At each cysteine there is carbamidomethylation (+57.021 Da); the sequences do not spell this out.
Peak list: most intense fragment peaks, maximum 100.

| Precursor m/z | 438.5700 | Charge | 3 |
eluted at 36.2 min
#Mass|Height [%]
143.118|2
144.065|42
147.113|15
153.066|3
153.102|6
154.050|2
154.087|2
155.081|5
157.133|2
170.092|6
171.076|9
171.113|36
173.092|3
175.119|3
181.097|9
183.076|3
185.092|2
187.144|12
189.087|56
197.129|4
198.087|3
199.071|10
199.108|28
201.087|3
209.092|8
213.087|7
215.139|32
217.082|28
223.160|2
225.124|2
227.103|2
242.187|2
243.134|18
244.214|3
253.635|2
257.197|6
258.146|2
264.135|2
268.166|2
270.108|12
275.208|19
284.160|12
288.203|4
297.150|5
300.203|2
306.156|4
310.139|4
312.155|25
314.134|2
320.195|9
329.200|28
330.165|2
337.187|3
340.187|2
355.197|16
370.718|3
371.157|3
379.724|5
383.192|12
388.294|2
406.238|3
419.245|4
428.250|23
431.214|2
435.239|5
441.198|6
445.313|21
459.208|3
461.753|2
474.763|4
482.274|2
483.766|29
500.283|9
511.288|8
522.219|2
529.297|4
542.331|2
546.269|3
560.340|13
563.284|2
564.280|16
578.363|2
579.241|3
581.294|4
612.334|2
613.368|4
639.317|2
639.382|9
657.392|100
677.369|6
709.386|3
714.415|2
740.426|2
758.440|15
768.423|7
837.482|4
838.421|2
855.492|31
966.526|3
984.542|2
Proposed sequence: DTIEPTPDGIKK
Confidence in the match: secure, 99%
Mods: none
Calculated mass: 1312.6874 Da
Mass error: +0.6 ppm
Bonds covered: 10 of 11
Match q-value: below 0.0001
Precursor neutral mass: 1312.688 Da
Order not fixed by the main ion series: D1-T2
Peak labels:
143.118: int GI-CO
147.113: y(1)
171.113: int GI
181.097: int PT-H2O
185.092: int PD-CO
187.144: int TI-CO
189.087: a(2)
197.129: int TI-H2O
199.071: b(2)-H2O
199.108: int PT
209.092: int EP-H2O
213.087: int PD
215.139: int TI
217.082: b(2)
223.160: y(4)++
225.124: int IE-H2O
227.103: int EP
242.187: int IK
243.134: int IE
257.197: y(2)-H2O
270.108: int PDG
275.208: y(2)
312.155: b(3)-H2O
314.134: int TPD
320.195: y(6)-H2O++
329.200: y(6)++
330.165: b(3)
340.187: int IEP
370.718: y(7)-H2O++
371.157: int TPDG
379.724: y(7)++
383.192: int PDGI
388.294: y(3)
419.245: y(8)-H2O++
428.250: y(8)++
431.214: a(4)
441.198: b(4)-H2O
445.313: y(4)
459.208: b(4)
483.766: y(9)-H2O++
511.288: int PDGIK
542.331: y(5)-H2O
560.340: y(5)
581.294: int PTPDGI
639.382: y(6)-H2O
657.392: y(6)
740.426: y(7)-H2O
758.440: y(7)
837.482: y(8)-H2O
855.492: y(8)
966.526: y(9)-H2O
984.542: y(9)

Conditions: organism=Entamoeba histolytica HM-1:IMSS. Conditions of this sample: strain: HM-1:IMSS; material: trophozoites; genotype: empty vector (pEhEx-HA mock); treatment: DSP crosslinking; medium: BIS medium; extract: anti-HA co-immunoprecipitation eluate. The peptides result from digestion with trypsin. Analysis was carried out on Orbitrap Fusion Lumos.